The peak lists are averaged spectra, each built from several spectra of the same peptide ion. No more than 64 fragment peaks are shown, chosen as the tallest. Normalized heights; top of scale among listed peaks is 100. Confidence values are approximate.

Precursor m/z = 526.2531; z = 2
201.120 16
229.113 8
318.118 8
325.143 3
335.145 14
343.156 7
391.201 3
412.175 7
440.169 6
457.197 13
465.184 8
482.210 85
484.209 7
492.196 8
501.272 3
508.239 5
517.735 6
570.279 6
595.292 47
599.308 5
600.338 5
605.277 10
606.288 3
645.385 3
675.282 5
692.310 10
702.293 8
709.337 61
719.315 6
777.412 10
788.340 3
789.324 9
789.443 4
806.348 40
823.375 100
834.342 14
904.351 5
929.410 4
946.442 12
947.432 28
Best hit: DLNNIFC[Carbamidomethyl]R
Probability: 0.99
Chemical formula: C44H70N14O14S
Backbone bonds with an ion: 5 of 7
Stretches of unproven order: D1-L2, C7-R8
Identified fragments: a2 at 201.120 | b2 at 229.113 | y2-17 at 318.118 | b3-18 at 325.143 | y2 at 335.145 | b3 at 343.156 | b4-17 at 440.169 | b4 at 457.197 | y3-17 at 465.184 | y3 at 482.210 | parent-17^2 at 517.735 | b5 at 570.279 | y4 at 595.292 | y5-17 at 692.310 | y5 at 709.337 | y6-17 at 806.348 | y6 at 823.375

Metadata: This one is from Zea mays. The technique used to fragment the peptides was CID.